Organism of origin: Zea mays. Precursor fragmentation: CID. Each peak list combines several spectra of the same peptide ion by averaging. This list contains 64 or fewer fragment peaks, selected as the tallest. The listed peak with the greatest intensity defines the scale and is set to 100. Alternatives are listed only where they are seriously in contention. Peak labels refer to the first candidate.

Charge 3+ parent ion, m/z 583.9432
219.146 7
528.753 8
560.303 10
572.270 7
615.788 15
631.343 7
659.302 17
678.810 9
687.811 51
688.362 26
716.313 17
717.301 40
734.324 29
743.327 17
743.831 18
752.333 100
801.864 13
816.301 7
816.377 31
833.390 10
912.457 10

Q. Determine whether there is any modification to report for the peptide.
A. Modifications to report: none.

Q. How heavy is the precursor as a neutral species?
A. First m/z − 1.00728, then × 3: 1748.808 Da.

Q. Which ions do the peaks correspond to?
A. 560.303 -> y5; 631.343 -> y6; 688.362 -> y7; 912.457 -> y9; 528.753 -> y11 2+; 572.270 -> y12 2+; 615.788 -> y13 2+; 659.302 -> y14 2+; 687.811 -> y15 2+; 752.333 -> y16 2+; 801.864 -> y17 2+; 678.810 -> y15-H2O 2+; 743.327 -> y16-H2O 2+; 219.146 -> a2; 743.831 -> y16-H2O 2+ isotope

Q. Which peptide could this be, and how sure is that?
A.
- FVEGSSSGSSHGAGSLQR (confidence 0.99)

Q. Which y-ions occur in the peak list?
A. y5, y6, y7, y9, y11, y12, y13, y14, y15, y16 and y17.

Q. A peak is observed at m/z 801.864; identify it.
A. What appears at m/z 801.864 is y17 2+, namely the last 17 residues (VEGSSSGSSHGAGSLQR), charge 2+.

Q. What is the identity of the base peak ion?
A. The ion at m/z 752.333 is y16 2+, corresponding to the last 16 residues (EGSSSGSSHGAGSLQR), charge 2+.